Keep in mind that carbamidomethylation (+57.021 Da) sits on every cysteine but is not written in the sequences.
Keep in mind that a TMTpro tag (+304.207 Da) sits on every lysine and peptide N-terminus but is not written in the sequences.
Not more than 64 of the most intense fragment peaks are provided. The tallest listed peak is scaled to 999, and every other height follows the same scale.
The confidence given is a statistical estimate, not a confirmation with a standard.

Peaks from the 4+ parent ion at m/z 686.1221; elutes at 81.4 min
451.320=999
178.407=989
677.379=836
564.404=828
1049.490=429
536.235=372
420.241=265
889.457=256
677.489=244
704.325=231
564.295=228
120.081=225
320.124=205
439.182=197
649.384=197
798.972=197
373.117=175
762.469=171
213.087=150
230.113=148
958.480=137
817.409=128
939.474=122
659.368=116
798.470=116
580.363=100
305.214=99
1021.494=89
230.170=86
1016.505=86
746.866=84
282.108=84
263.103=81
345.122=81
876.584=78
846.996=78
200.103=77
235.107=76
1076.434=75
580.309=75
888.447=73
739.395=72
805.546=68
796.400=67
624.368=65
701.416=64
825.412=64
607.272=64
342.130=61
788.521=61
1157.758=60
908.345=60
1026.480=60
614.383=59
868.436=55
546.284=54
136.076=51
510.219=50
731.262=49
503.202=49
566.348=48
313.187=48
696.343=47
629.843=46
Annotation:
y1: 451.32
y2: 564.40
y3: 677.49
y4: 805.55
y5: 876.58
y8: 1157.76
y10(2+): 701.42
y12(2+): 798.47
y13(2+): 847.00
b1: 420.24
b3: 564.30
b4: 677.38
b6: 889.46
b7: 1049.49
y4-NH3: 788.52
b3-H2O: 546.28
b4-H2O: 659.37
a4: 649.38
a7: 1021.49
internal AQ: 200.10
internal PD: 213.09
internal IAQ: 313.19
internal PED: 342.13
internal PDC: 373.12
internal PPED: 439.18
internal PEDPA: 510.22
internal PPPED: 536.24
internal PPEDPA: 607.27
cleaved tag: 305.21
y12(2+)+i: 798.97
Candidate: N(+0.98)GSLPDCPPPEDPAIAQLLK
Conf.: 0.99
Close rivals: nothing close
Mods: deamidation on N1
Precursor mass error: -0.4 ppm
Explained intensity: 62%
Cleavages seen: 13 of 19
Taxon: Homo sapiens
Measured neutral mass: 2740.459 Da

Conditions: Sample from Homo sapiens. Proteolytic enzyme: trypsin. The spectra come from Orbitrap Fusion Lumos, and fragmentation was by HCD.